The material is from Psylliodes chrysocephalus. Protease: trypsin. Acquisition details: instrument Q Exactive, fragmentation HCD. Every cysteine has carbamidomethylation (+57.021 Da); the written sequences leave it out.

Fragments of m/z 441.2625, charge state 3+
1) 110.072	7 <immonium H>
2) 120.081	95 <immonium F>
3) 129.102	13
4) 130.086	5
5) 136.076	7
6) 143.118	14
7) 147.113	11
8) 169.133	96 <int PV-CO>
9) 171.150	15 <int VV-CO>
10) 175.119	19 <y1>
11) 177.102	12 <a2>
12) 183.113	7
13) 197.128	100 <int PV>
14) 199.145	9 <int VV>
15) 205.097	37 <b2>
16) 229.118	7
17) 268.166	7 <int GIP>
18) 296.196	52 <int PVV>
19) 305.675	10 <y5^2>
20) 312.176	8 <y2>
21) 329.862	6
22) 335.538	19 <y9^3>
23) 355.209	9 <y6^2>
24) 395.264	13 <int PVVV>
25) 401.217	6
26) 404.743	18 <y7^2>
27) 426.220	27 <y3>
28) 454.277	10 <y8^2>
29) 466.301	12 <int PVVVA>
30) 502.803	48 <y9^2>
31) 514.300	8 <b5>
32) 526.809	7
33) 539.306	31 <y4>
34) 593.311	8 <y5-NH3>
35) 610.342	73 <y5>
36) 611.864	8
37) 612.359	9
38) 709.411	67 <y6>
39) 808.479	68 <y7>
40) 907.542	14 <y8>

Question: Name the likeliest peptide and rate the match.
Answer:
- FGIPVVVAINHR (confidence 0.99)